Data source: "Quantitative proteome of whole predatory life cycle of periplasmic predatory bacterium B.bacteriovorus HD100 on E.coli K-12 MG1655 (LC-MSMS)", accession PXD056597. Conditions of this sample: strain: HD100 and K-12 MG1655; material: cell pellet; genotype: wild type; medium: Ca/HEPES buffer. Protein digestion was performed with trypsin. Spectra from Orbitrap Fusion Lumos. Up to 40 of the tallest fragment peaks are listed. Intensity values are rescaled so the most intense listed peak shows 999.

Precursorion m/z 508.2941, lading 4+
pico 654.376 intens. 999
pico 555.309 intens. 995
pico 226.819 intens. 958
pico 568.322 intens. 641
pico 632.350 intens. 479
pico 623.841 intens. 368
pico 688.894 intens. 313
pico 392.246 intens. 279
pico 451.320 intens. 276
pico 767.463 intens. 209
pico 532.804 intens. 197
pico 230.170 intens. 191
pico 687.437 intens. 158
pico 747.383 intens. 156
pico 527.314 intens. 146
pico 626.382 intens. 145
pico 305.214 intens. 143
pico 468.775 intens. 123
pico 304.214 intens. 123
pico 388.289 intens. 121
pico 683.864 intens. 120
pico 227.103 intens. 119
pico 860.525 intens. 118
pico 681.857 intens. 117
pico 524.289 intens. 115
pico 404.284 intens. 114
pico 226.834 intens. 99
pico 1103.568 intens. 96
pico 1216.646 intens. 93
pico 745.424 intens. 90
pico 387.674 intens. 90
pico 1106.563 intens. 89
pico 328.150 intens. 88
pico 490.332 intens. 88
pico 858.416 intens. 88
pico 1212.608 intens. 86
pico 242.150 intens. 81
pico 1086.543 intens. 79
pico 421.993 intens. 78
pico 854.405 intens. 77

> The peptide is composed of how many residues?
A total of 12 residues.

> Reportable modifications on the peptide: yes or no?
Yes - a TMTpro tag on the N-terminus and a TMTpro tag on K11.

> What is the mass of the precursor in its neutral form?
Taking the proton mass 1.00728 off the m/z and then multiplying by 4 gives 2029.147 Da.

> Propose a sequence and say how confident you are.
(+304.21)-SYVLQAQEAEK(+304.21)R (99%)

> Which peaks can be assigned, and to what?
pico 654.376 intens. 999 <b3>
pico 555.309 intens. 995 <b2>
pico 226.819 intens. 958 <unassigned>
pico 568.322 intens. 641 <y7^2+>
pico 632.350 intens. 479 <y8^2+>
pico 623.841 intens. 368 <y8-NH3^2+>
pico 688.894 intens. 313 <y9^2+>
pico 392.246 intens. 279 <b1>
pico 451.320 intens. 276 <unassigned>
pico 767.463 intens. 209 <b4>
pico 532.804 intens. 197 <y6^2+>
pico 230.170 intens. 191 <unassigned>
pico 687.437 intens. 158 <unassigned>
pico 747.383 intens. 156 <unassigned>
pico 527.314 intens. 146 <a2>
pico 626.382 intens. 145 <a3>
pico 305.214 intens. 143 <whole tag>
pico 468.775 intens. 123 <y5^2+>
pico 304.214 intens. 123 <y2^2+>
pico 388.289 intens. 121 <unassigned>
pico 683.864 intens. 120 <unassigned>
pico 227.103 intens. 119 <unassigned>
pico 860.525 intens. 118 <unassigned>
pico 681.857 intens. 117 <unassigned>
pico 524.289 intens. 115 <y6-NH3^2+>
pico 404.284 intens. 114 <unassigned>
pico 226.834 intens. 99 <unassigned>
pico 1103.568 intens. 96 <unassigned>
pico 1216.646 intens. 93 <unassigned>
pico 745.424 intens. 90 <unassigned>
pico 387.674 intens. 90 <unassigned>
pico 1106.563 intens. 89 <unassigned>
pico 328.150 intens. 88 <unassigned>
pico 490.332 intens. 88 <unassigned>
pico 858.416 intens. 88 <unassigned>
pico 1212.608 intens. 86 <unassigned>
pico 242.150 intens. 81 <int. LQ>
pico 1086.543 intens. 79 <unassigned>
pico 421.993 intens. 78 <unassigned>
pico 854.405 intens. 77 <unassigned>

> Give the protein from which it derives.
RNA polymerase sigma factor SigA (rpoD, Q6MR57), residues 328 to 339.

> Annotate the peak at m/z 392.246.
The peak at m/z 392.246 is b1: the first residue (S), charge 1+.

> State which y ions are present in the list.
y2, y5, y6, y7, y8 and y9.